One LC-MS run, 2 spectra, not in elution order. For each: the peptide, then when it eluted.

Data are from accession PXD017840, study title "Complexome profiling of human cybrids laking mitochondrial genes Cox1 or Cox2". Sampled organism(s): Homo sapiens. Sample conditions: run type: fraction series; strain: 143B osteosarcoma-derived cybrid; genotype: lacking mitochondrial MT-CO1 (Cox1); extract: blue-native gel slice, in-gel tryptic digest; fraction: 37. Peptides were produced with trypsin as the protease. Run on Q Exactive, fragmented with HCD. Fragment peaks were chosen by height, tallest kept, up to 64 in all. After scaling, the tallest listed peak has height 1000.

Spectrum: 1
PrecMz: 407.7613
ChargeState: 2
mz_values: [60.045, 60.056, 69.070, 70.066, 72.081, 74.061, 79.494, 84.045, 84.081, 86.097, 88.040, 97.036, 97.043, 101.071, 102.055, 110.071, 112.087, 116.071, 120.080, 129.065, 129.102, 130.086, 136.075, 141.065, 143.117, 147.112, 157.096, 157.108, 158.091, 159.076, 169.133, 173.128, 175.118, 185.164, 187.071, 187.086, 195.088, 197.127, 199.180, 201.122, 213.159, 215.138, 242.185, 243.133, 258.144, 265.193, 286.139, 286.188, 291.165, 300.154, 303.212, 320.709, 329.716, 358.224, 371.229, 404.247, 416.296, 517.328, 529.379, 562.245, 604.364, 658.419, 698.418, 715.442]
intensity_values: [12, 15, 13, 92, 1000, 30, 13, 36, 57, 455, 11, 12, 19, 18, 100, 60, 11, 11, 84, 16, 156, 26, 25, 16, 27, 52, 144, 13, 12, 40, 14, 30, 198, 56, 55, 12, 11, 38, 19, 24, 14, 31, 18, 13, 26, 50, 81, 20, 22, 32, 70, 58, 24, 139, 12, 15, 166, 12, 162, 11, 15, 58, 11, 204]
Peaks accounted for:
175.118 → y1
303.212 → y2
416.296 → y3
529.379 → y4
265.193 → y4^2
658.419 → y5
329.716 → y5^2
715.442 → y6
358.224 → y6^2
157.096 → b2
286.139 → b3
157.108 → y1-H2O
158.091 → y1-NH3
286.188 → y2-NH3
698.418 → y6-NH3
129.102 → a2
258.144 → a3
159.076 → int(GE-CO)
187.071 → int(GE)
215.138 → int(EI-CO)
242.185 → int(IK)
243.133 → int(EI)
300.154 → int(GEI)
72.081 → V immonium
84.045 → E-H2O immonium
84.081 → K-NH3 immonium
86.097 → L/I immonium
102.055 → E immonium
112.087 → R-NH3 immonium
Peptide matches:
1. VGEIIKR (confidence 99%)
tR = 20.9 min

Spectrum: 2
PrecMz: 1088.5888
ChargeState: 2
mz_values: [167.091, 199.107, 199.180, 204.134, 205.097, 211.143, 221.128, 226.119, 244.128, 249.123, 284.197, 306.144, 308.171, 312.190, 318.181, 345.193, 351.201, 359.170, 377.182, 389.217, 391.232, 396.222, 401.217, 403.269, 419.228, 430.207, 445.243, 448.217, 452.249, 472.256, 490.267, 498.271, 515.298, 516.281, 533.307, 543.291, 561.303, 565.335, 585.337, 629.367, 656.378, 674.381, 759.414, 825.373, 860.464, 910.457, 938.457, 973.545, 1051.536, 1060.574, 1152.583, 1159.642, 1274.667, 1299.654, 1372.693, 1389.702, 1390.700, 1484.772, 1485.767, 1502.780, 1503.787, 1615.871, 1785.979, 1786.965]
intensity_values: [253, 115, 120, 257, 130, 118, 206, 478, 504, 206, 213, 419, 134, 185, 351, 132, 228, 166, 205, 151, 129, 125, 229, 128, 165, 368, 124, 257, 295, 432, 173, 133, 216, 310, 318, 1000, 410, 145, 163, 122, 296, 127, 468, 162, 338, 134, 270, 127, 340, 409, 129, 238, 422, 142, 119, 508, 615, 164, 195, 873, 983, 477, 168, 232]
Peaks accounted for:
204.134 → y2
351.201 → y3
452.249 → y4
565.335 → y5
759.414 → y6
860.464 → y7
973.545 → y8
1060.574 → y9
1159.642 → y10
1274.667 → y11
1389.702 → y12
1502.780 → y13
1615.871 → y14
1785.979 → y16
244.128 → b3
448.217 → b5
561.303 → b6
674.381 → b7
1372.693 → y12-NH3
1484.772 → y13-H2O
1485.767 → y13-NH3
226.119 → b3-H2O
430.207 → b5-H2O
543.291 → b6-H2O
656.378 → b7-H2O
533.307 → a6
205.097 → int(FG)
221.128 → int(TF-CO)
249.123 → int(TF)
284.197 → int(GLI)
306.144 → int(TFG)
308.171 → int(H(cam)L)
318.181 → int(FGL)
377.182 → int(ATFG)
419.228 → int(TFGL)
1390.700 → y12 isotope
1503.787 → y13 isotope
Peptide matches:
1. AATFGLILDDVSLTH(cam)LTFGK (confidence 90%)
tR = 31.6 min